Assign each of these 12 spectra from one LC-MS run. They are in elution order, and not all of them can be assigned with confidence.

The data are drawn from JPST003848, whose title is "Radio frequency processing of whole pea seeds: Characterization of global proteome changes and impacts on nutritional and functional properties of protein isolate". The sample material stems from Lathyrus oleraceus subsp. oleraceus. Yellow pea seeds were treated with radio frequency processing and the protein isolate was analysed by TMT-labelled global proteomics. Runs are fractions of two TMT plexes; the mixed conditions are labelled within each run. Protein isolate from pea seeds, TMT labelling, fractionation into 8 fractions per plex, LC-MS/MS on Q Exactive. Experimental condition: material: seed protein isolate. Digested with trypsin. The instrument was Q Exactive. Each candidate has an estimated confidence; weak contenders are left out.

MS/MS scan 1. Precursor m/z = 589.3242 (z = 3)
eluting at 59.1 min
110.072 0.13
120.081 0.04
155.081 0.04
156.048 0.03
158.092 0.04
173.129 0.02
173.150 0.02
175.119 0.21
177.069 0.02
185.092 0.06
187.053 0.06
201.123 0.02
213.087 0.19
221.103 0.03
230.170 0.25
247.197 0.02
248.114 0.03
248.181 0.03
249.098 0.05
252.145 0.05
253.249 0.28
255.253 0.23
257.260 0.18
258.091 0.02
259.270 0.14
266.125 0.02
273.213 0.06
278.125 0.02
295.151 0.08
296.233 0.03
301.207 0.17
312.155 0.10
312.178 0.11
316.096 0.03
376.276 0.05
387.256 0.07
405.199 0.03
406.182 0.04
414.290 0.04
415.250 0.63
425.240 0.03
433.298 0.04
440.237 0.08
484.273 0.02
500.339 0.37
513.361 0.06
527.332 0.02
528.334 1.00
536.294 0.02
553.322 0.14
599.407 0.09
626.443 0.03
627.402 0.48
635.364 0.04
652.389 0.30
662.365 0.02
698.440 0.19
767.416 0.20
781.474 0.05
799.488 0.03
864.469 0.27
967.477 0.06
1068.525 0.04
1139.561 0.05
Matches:
1) [+229.1629]-ANLVATCPDVLQHR	0.90
Neutral mass: 1764.951 Da
Labelled peaks: 175.119 y1, 312.178 y2, 440.237 y3, 553.322 y4, 652.389 y5, 767.416 y6, 864.469 y7, 967.477 y8, 1068.525 y9, 1139.561 y10, 301.207 b1, 415.250 b2, 528.334 b3, 627.402 b4, 698.440 b5, 799.488 b6, 158.092 y1-NH3, 295.151 y2-NH3, 536.294 y4-NH3, 635.364 y5-NH3, 781.474 b6-H2O, 273.213 a1, 387.256 a2, 500.339 a3, 599.407 a4, 185.092 internal PD-CO, 213.087 internal PD, 266.125 internal QH, 312.155 internal PDV, 316.096 internal CPD, 425.240 internal PDVL, 110.072 H immonium, 230.170 tag ion

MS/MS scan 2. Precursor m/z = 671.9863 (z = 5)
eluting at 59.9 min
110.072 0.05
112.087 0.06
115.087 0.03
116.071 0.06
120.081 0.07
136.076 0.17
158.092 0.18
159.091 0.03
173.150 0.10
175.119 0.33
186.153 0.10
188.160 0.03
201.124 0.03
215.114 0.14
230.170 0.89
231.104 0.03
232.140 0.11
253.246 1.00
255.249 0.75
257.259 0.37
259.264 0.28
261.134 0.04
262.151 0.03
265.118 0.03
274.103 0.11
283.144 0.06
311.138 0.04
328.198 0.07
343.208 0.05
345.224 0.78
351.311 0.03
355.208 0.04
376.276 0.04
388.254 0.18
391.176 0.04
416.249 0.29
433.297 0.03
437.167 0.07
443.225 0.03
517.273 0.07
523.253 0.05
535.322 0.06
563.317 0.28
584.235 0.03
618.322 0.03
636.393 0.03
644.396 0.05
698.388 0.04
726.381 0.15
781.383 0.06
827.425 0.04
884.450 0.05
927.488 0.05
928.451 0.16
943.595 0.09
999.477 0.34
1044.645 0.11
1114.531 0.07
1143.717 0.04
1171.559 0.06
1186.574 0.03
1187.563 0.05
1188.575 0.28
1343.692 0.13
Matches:
1) [TMT6plex]-K[TMT6plex]NIETVQGVDVYPAAQQMLIHQGK[TMT6plex] with an M+1 precursor	0.45
2) something else	0.55
Neutral mass: 3354.895 Da (M+1 peak)
Labelled peaks: 376.276 y1, 433.297 y2, 943.595 b4, 1044.645 b5, 1143.717 b6, 636.393 b7++, 110.072 H immonium, 136.076 Y immonium, 230.170 tag ion

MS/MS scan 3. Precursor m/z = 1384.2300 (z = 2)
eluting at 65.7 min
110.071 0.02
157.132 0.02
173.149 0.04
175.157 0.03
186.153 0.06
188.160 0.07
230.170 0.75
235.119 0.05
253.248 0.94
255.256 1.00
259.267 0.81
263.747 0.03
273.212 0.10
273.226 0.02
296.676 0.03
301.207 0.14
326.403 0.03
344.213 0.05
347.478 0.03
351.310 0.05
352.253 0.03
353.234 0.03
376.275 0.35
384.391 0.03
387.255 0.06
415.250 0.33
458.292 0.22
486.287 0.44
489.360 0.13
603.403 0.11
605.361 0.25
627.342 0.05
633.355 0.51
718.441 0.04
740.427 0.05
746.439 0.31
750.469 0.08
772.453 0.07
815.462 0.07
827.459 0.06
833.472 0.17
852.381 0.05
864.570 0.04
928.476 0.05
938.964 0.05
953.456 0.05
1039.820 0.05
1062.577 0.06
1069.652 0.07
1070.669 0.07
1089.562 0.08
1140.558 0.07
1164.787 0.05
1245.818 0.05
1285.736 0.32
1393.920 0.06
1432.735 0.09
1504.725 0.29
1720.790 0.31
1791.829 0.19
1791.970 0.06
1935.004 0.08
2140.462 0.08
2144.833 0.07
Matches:
1) [TMT6plex]-ANAFLSPHHYDSEAILFNIK[TMT6plex] plus a sodium ion in place of a proton (+21.982 Da), site not determined	0.90
Neutral mass: 2766.445 Da
Labelled peaks: 376.275 y1, 489.360 y2, 603.403 y3, 750.469 y4, 1935.004 y14, 301.207 b1, 415.250 b2, 486.287 b3, 633.355 b4, 746.439 b5, 833.472 b6, 1504.725 b11, 1720.790 b13, 1791.829 b14, 815.462 b6-H2O, 852.381 b13-NH3++, 273.212 a1, 387.255 a2, 458.292 a3, 605.361 a4, 718.441 a5, 110.071 H immonium, 230.170 tag ion

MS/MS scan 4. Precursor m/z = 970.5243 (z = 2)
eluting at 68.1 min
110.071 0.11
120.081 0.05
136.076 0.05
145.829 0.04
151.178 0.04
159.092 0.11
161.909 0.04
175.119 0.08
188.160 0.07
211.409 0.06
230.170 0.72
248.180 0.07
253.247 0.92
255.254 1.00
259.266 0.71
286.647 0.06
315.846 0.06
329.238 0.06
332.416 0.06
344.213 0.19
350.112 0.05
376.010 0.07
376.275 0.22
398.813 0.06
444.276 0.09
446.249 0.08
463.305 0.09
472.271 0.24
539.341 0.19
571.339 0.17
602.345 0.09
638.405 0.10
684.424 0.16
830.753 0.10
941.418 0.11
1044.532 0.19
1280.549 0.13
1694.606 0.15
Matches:
1) [TMT6plex]-NQVINMDAWVYK[TMT6plex] with an M+1 precursor	0.90
Mods: a TMT 6/10/11-plex tag on the N-terminus and a TMT 6/10/11-plex tag on K12; Calculated mass: 1938.0439 Da; Matched intensity: 36%; Neutral mass: 1939.034 Da (M+1 peak); Order taken from the database: N5-D7, A8-W9
Labelled peaks: 376.275 y1, 539.341 y2, 638.405 y3, 344.213 b1, 472.271 b2, 571.339 b3, 684.424 b4, 1044.532 b7, 444.276 a2, 136.076 Y immonium, 159.092 W immonium, 230.170 tag ion

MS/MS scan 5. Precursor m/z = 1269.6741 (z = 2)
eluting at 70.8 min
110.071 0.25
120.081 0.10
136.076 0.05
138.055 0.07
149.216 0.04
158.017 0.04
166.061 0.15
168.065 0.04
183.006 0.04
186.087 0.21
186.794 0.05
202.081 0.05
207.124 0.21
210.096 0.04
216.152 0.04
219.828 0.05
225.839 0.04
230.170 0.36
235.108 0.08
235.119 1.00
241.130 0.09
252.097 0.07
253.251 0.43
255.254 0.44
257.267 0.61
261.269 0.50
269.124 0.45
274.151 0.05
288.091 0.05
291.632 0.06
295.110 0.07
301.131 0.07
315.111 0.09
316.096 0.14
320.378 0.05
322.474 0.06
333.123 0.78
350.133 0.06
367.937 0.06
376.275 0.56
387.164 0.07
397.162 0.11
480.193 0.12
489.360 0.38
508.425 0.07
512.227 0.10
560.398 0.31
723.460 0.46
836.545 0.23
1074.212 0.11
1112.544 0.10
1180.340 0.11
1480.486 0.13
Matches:
1) NAM[Oxidation]FVPHYNLNANSIIYALK[TMT6plex]	0.90
Mods: oxidation on M3 and a TMT 6/10/11-plex tag on K20; Calculated mass: 2537.3304 Da; Matched intensity: 47%; Neutral mass: 2537.334 Da; Order taken from the database: N1-A2, V5-I15
Labelled peaks: 376.275 y1, 489.360 y2, 560.398 y3, 723.460 y4, 836.545 y5, 186.087 b2, 333.123 b3, 480.193 b4, 269.124 b3-CH4SO, 315.111 b3-H2O, 316.096 b3-NH3, 387.164 internal NANS, 512.227 internal PHYN, 110.071 H immonium, 120.081 F immonium, 136.076 Y immonium, 230.170 tag ion

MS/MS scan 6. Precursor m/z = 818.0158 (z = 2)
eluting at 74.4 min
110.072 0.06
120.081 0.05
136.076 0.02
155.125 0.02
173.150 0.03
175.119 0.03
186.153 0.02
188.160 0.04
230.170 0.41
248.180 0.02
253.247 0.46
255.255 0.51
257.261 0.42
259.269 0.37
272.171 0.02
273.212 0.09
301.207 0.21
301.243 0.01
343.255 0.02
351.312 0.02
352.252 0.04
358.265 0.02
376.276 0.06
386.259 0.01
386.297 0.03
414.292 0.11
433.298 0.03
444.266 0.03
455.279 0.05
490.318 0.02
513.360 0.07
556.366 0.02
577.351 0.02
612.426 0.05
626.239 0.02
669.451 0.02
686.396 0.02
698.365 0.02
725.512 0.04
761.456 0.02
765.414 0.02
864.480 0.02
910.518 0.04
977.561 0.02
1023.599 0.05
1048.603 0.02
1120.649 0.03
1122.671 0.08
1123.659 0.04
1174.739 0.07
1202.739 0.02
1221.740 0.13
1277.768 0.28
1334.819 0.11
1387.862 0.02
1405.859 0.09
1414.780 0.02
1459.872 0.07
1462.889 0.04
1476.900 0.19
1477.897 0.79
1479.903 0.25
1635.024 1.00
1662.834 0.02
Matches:
1) [TMT6plex]-AIVVLLVNEGK[TMT6plex] and a sodium ion in place of a proton (+21.982 Da), position not fixed by the fragments	0.90
Neutral mass: 1634.017 Da
Labelled peaks: 376.276 y1, 433.298 y2, 698.365 y4, 910.518 y6, 1023.599 y7, 1122.671 y8, 1221.740 y9, 1334.819 y10, 301.207 b1, 414.292 b2, 513.360 b3, 612.426 b4, 725.512 b5, 1202.739 b9, 358.265 y1-H2O, 273.212 a1, 386.297 a2, 1174.739 a9, 1635.024 p, 230.170 tag ion

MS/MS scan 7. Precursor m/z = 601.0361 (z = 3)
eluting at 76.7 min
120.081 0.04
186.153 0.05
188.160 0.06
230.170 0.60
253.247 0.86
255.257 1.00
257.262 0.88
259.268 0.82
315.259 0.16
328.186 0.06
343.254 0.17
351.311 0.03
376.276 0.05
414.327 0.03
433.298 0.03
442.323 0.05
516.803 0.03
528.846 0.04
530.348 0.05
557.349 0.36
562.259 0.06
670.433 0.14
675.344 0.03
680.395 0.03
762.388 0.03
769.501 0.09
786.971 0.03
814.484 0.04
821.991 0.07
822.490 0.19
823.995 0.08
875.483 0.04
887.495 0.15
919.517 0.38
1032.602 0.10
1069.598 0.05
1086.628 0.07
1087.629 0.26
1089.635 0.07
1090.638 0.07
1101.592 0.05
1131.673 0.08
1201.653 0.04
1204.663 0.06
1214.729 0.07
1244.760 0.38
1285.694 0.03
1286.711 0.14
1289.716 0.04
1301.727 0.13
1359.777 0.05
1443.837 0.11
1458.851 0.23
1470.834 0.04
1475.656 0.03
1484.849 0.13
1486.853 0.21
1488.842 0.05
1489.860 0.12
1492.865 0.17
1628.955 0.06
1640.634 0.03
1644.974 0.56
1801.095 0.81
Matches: unassigned
Neutral mass: 1800.086 Da

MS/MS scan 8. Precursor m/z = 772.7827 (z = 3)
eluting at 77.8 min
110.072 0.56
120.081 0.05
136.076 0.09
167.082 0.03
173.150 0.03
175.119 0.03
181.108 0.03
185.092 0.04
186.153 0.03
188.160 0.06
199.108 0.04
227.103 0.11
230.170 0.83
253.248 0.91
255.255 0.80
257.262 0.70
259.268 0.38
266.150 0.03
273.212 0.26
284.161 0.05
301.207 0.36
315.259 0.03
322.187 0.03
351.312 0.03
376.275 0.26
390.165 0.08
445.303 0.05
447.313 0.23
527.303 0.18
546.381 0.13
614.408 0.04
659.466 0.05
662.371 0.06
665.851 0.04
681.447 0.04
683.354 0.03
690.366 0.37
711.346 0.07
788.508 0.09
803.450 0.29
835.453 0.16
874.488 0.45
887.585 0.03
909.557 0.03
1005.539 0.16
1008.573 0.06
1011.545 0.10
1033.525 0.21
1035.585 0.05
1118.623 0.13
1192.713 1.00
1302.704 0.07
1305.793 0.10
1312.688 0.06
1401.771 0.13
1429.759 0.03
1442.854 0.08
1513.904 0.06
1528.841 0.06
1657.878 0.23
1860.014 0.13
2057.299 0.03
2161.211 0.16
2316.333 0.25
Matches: no peptide assigned
Neutral mass: 2315.326 Da

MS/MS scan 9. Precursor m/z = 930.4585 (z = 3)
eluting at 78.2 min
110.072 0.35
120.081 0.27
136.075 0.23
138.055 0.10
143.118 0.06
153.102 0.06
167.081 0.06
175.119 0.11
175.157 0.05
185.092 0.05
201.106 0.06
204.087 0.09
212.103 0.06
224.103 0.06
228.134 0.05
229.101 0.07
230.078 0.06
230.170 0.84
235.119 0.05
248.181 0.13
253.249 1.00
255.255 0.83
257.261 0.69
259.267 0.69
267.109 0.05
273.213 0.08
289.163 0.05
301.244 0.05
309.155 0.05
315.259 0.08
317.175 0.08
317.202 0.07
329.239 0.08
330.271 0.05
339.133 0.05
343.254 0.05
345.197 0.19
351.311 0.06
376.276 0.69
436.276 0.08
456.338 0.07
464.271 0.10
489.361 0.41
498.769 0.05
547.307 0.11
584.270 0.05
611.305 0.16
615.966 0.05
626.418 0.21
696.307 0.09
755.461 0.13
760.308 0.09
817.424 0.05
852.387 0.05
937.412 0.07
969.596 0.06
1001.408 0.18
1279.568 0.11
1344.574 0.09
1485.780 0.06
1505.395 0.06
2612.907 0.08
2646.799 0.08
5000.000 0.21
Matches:
1) [+229.1629]-SFM[+15.9949]C[+45.9877]PSGINDFPMTTIEHIK[+229.1629] with an M+1 precursor	0.85
2) [+229.1629]-SFM[+15.9949]C[+45.9877]PSGIN[+0.9840]DFPMTTIEHIK[+229.1629]	0.05
Either deamidation, or the instrument picked a heavier isotope.
Neutral mass: 2788.354 Da (M+1 peak)
Labelled peaks for the leading candidate: 376.276 y1, 489.361 y2, 626.418 y3, 755.461 y4, 969.596 y6, 317.202 b1, 464.271 b2, 611.305 b3, 760.308 b4, 1001.408 b7, 547.307 b3-CH4SO, 696.307 b4-CH4SO, 937.412 b7-CH4SO, 1279.568 b10-CH4SO, 436.276 a2, 584.270 internal PSGIND, 110.072 H immonium, 120.081 F immonium, 230.170 tag ion

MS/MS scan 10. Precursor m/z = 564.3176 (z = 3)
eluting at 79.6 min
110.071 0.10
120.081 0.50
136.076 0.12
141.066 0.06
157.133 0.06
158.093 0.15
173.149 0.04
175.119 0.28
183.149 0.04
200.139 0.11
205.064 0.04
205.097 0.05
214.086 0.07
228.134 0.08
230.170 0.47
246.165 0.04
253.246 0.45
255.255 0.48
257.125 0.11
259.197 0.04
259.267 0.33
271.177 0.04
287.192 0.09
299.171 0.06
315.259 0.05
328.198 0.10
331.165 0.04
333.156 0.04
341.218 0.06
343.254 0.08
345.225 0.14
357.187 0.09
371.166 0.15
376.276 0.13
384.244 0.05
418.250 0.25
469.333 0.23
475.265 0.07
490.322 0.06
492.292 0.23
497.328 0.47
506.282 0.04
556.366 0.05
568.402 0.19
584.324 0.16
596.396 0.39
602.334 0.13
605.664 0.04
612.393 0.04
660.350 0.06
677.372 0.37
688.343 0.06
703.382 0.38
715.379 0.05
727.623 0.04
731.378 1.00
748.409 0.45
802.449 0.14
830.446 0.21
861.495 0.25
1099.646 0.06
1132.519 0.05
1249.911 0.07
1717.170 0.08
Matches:
1) [TMT6plex]-ATP[Oxidation]SEVLANAFGLR	0.55
2) something else	0.45
Neutral mass: 1689.931 Da
Labelled peaks: 175.119 y1, 345.225 y3, 492.292 y4, 677.372 y6, 748.409 y7, 861.495 y8, 602.334 b4, 731.378 b5, 830.446 b6, 158.093 y1-NH3, 271.177 y2-NH3, 328.198 y3-NH3, 475.265 y4-NH3, 660.350 y6-NH3, 384.244 b2-H2O, 584.324 b4-H2O, 703.382 a5, 802.449 a6, 205.097 internal FG, 257.125 internal ANA, 299.171 internal LAN, 333.156 internal NAF, 120.081 F immonium, 230.170 tag ion

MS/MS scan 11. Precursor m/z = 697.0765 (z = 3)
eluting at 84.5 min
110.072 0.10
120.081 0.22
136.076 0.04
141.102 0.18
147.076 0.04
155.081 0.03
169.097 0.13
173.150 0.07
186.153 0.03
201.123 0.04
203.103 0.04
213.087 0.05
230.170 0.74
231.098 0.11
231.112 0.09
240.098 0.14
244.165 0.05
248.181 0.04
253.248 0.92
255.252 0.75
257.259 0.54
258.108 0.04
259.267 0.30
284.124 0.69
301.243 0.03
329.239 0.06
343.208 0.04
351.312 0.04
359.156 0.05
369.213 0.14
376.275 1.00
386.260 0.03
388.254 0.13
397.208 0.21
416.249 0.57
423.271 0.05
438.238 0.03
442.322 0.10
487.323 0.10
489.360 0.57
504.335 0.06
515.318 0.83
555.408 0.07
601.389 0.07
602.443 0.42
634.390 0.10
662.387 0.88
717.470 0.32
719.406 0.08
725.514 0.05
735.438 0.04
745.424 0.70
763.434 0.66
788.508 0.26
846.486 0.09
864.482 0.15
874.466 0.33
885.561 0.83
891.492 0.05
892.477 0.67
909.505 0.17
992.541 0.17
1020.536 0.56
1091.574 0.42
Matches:
1) [TMT6plex]-WVFTEQALPADLIK[TMT6plex]	0.99
Mods: a TMT 6/10/11-plex tag on the N-terminus and a TMT 6/10/11-plex tag on K14; Calculated mass: 2088.2025 Da; Matched intensity: 74%; Neutral mass: 2088.208 Da; Termini: one end was not made by the enzyme; Order taken from the database: none
Labelled peaks: 376.275 y1, 489.360 y2, 602.443 y3, 717.470 y4, 788.508 y5, 885.561 y6, 416.249 b1, 515.318 b2, 662.387 b3, 763.434 b4, 892.477 b5, 1020.536 b6, 1091.574 b7, 745.424 b4-H2O, 874.466 b5-H2O, 388.254 a1, 487.323 a2, 634.390 a3, 735.438 a4, 864.482 a5, 992.541 a6, 141.102 internal PA-CO, 169.097 internal PA, 203.103 internal TE-CO, 213.087 internal TE-H2O, 231.098 internal TE, 240.098 internal EQ-H2O, 258.108 internal EQ, 284.124 internal PAD, 359.156 internal TEQ, 397.208 internal LPAD, 120.081 F immonium, 230.170 tag ion

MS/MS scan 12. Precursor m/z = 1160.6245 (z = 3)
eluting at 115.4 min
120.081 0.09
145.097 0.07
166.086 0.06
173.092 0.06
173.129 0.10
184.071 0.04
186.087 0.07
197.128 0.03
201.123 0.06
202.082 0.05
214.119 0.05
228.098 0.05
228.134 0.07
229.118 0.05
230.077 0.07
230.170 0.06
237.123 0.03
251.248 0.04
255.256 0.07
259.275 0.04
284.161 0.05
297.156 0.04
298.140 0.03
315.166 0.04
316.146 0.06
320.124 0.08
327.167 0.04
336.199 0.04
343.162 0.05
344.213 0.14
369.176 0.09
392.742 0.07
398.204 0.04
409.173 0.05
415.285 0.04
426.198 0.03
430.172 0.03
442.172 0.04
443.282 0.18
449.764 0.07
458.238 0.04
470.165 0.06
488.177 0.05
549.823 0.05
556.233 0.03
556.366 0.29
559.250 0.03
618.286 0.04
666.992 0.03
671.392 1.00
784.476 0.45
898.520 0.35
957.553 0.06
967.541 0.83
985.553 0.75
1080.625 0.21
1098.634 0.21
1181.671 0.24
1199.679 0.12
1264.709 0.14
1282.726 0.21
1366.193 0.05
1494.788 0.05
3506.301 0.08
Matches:
1) [TMT6plex]-NVLDINSLTTVGGVIGQGFDILGSTVDNLTAF	0.90
Mods: a TMT 6/10/11-plex tag on the N-terminus; Calculated mass: 3478.8398 Da; Matched intensity: 81%; Neutral mass: 3478.852 Da; Termini: one end was not made by the enzyme; Order taken from the database: T10-T30
Labelled peaks: 166.086 y1, 237.123 y2, 344.213 b1, 443.282 b2, 556.366 b3, 671.392 b4, 784.476 b5, 898.520 b6, 985.553 b7, 1098.634 b8, 1199.679 b9, 967.541 b7-H2O, 1080.625 b8-H2O, 1181.671 b9-H2O, 1282.726 b10-H2O, 415.285 a2, 957.553 a7, 145.097 internal TA-CO, 173.092 internal TA, 173.129 internal SL-CO, 184.071 internal NS-H2O, 186.087 internal GQ, 201.123 internal SL, 202.082 internal NS, 214.119 internal VGG, 228.134 internal IN, 229.118 internal LD, 230.077 internal DN, 297.156 internal INS-H2O, 315.166 internal INS, 320.124 internal GFD, 343.162 internal DIN, 120.081 F immonium, 230.170 tag ion